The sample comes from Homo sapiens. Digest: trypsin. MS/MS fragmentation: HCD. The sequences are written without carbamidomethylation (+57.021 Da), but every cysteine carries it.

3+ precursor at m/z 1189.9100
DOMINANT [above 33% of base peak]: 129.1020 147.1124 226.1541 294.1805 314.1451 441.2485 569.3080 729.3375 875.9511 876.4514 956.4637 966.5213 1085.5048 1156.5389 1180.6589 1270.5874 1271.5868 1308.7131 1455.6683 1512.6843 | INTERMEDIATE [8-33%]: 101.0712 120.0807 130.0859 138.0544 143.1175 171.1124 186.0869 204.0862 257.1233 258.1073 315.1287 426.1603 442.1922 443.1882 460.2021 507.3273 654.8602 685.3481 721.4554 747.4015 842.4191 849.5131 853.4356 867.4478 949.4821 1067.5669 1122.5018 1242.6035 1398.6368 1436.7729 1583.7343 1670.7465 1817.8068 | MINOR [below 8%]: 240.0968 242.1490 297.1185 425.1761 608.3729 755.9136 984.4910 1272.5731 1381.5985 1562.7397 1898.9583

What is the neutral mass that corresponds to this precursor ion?
Using (m/z − 1.00728) × 3, the mass is 3566.708 Da.

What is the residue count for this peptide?
Length: 33 residues.

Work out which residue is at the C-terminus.
Lysine, written K.

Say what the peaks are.
ion	m/z
immonium Q	101.0712
immonium F	120.0807
y(1)-H2O	129.1020
y(1)-NH3	130.0859
a(2)	143.1175
y(1)	147.1124
b(2)	171.1124
int(QG)	186.0869
int(PK)	226.1541
int(QE-H2O)	240.0968
int(LQ)	242.1490
int(QQ)	257.1233
int(QE)	258.1073
y(2)	294.1805
int(GQE-H2O)	297.1185
int(QQG)	314.1451
int(GQE)	315.1287
y(3)	441.2485
b(5)-H2O	442.1922
int(QGQE)	443.1882
b(5)	460.2021
int(PKPAL)	507.3273
y(4)	569.3080
int(PKPALT)	608.3729
b(13)(2+)	654.8602
b(7)	685.3481
y(5)	729.3375
b(15)(2+)	747.4015
y(6)	842.4191
b(9)	853.4356
b(17)(2+)	875.9511
b(17)(2+) 13C	876.4514
b(18)(2+)	949.4821
y(7)	956.4637
b(10)	966.5213
b(19)-NH3(2+)	984.4910
b(11)	1067.5669
y(8)	1085.5048
y(9)	1156.5389
b(12)	1180.6589
y(10)	1270.5874
y(10) 13C	1271.5868
b(13)	1308.7131
y(11)	1398.6368
b(14)	1436.7729
y(12)	1455.6683
y(13)	1512.6843
y(14)	1583.7343
y(15)	1670.7465
y(16)	1817.8068

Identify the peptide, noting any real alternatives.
{"VASDSPKPALTLQQGQEFSAGGQNAENLCQFFK": "confident"}